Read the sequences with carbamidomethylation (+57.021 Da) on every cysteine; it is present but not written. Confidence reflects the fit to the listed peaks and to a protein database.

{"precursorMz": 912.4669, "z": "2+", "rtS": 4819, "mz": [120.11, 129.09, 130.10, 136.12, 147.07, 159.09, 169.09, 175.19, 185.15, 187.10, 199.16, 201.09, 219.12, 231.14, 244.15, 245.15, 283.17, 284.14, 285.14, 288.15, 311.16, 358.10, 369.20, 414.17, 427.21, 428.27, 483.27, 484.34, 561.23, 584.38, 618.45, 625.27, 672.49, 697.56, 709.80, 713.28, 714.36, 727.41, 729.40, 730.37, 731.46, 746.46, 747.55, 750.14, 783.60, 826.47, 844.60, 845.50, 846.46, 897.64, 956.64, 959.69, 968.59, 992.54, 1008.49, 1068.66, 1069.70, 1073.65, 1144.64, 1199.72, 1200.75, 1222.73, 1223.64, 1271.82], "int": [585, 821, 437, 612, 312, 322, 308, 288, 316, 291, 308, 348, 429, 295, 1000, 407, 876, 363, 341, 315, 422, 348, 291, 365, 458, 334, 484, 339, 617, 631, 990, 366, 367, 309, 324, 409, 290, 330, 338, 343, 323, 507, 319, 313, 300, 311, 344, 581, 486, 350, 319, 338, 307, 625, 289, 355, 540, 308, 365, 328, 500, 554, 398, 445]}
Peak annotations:
* 147.07 = y(1)
* 244.15 = y(2)
* 783.60 = y(7)
* 1068.66 = y(10)
* 1199.72 = y(11)
* 311.16 = b(2)
* 483.27 = b(4)
* 625.27 = b(6)
* 129.09 = y(1)-H2O
* 120.11 = a(1)
* 283.17 = a(2)
* 136.12 = Imm-Y
Top candidate: M[Oxidation]YGDAAMTALILEALPK
Probability: 0.99
Next best: -
Modifications: oxidation on M1
Elemental formula: C81H134N18O25S2
Matched intensity: 24%
Bonds covered: 7 of 16
Source protein: Band 7 domain-containing protein (A0A913WYE1)
Residues: 350-366
Neutral mass: 1822.919 Da
Residues whose order the peaks leave open: M1-Y2, G3-D4, T8-L10, I11-L15

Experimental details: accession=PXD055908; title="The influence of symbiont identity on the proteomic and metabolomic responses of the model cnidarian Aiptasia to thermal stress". The material is from Exaiptasia diaphana. Sample details: material: host tissue fraction (symbionts removed). Protein digestion was performed with trypsin. The spectra come from Orbitrap Fusion Lumos, and fragmentation was by HCD. Fragment tolerance: 0.5 m/z.